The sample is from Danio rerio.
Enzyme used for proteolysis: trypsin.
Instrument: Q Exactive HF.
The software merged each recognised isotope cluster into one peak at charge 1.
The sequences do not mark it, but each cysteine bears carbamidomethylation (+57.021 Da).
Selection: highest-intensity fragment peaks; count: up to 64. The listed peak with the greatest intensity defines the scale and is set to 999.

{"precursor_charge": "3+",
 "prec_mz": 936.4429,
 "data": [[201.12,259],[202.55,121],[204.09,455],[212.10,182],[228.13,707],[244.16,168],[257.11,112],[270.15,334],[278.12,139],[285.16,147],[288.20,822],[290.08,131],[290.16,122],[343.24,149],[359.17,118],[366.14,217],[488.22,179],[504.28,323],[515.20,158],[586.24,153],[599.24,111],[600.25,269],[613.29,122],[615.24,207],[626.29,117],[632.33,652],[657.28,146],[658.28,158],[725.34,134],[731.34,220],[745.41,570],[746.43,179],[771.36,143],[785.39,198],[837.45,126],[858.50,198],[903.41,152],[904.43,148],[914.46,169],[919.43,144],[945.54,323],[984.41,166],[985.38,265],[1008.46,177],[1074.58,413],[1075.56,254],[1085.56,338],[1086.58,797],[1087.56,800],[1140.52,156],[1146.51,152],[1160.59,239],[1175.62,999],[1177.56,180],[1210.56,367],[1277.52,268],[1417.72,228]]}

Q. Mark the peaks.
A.
m/z 1175.62: y10
m/z 288.20: y2
m/z 228.13: b2
m/z 632.33: y5
m/z 745.41: y6
m/z 1074.58: y9
m/z 504.28: y4
m/z 945.54: y8
m/z 1277.52: b11
m/z 201.12: internal-SL
m/z 1417.72: y12
m/z 731.34: b7
m/z 615.24: b6-NH3
m/z 858.50: y7
m/z 488.22: b4
m/z 359.17: b3

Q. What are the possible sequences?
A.
* VQMESGVCEEQLNQTESLLQTDIR	firm, 99%

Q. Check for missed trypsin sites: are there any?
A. No, none.

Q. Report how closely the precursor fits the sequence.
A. A theoretical m/z of 936.4444 puts the error at -1.6 ppm.

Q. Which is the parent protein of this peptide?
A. Plectin isoform X1 (plecb, A0A8M9PDC8), residues 1799 to 1822.

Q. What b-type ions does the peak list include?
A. b2, b3, b4, b7 and b11.